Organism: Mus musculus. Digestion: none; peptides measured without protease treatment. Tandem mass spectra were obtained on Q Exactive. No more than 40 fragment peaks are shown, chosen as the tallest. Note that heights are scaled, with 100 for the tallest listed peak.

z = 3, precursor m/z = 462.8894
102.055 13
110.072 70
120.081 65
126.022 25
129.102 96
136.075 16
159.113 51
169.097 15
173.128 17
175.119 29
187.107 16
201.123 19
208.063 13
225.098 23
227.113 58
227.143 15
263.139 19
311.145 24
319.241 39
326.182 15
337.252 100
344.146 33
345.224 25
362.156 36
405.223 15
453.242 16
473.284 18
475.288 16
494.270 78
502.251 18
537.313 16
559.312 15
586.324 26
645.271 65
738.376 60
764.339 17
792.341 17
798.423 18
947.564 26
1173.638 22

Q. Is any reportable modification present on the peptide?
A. No modifications to list.

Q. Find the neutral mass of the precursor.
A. First m/z − 1.00728, then × 3: 1385.646 Da.

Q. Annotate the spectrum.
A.
227.11  y(2) +HA
326.18  y(3) +V
494.27  y(5) +PA
225.10  b(2) +SH
362.16  b(3) +H
645.27  b(6) +PAD
792.34  b(7) +F
344.15  b(3)-H2O
405.22  int PAVH
110.07  H immonium
120.08  F immonium

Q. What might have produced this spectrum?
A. SHHPADFTPAVHA
Chance of being right: 0.99

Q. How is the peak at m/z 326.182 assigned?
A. The ion y(3) gives the peak at m/z 326.182; it corresponds to the last 3 residues (VHA), charge 1+.

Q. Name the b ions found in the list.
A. b2, b3, b6 and b7.

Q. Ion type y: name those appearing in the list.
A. y2, y3 and y5.

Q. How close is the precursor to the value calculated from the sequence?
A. Theoretical m/z 462.8898; mass error -0.9 ppm.